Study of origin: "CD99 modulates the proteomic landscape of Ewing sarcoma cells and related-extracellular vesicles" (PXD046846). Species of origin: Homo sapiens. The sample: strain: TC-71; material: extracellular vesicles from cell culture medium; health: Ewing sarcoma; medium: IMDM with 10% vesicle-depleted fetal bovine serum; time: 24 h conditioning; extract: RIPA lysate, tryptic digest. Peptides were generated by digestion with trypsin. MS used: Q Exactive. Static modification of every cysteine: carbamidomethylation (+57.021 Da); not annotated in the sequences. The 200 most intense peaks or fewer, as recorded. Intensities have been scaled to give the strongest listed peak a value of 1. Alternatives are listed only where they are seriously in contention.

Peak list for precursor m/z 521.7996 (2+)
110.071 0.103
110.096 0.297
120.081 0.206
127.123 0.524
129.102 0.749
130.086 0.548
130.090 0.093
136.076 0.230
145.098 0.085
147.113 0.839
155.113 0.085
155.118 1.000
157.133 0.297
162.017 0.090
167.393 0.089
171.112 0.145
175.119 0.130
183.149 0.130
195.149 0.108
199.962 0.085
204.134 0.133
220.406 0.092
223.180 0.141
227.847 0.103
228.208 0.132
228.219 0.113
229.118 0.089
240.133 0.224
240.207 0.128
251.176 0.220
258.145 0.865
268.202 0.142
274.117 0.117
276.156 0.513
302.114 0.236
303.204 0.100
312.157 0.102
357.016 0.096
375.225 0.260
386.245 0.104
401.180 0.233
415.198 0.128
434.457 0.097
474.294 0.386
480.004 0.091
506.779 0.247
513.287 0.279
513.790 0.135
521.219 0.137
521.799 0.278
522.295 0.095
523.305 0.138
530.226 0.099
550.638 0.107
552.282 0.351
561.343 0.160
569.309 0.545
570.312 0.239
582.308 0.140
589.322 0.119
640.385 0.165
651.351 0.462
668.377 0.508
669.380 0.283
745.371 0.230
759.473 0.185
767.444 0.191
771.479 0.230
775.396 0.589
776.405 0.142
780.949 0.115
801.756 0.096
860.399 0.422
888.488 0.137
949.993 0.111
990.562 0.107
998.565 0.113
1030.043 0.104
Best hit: [Delta:H(2)C(2)]-KIWDVVEK (90%)
Mods: an acetaldehyde adduct on the N-terminus
Calculated monoisotopic mass: 1041.5859 Da
Matched intensity: 64%
Backbone bonds with an ion: 7 of 7
Precursor neutral mass: 1041.585 Da
Residues whose order the peaks leave open: none
Peaks accounted for: a1 = 127.123, y1-H2O = 129.102, y1-NH3 = 130.086, y1 = 147.113, b1 = 155.118, int(VE) = 229.118, a2 = 240.207, b2-NH3 = 251.176, y2-H2O = 258.145, b2 = 268.202, int(WD-CO) = 274.117, y2 = 276.156, int(WD) = 302.114, y3 = 375.225, int(WDV) = 401.180, int(IWD) = 415.198, y4 = 474.294, p-NH3^2 = 513.287, p-NH3^2 13C = 513.790, p^2 = 521.799, b4-NH3 = 552.282, b4 = 569.309, b4 13C = 570.312, y5 = 589.322, a5 = 640.385, b5-NH3 = 651.351, b5 = 668.377, b5 13C = 669.380, b6 = 767.444, y6 = 775.396, y6 13C = 776.405, y7 = 888.488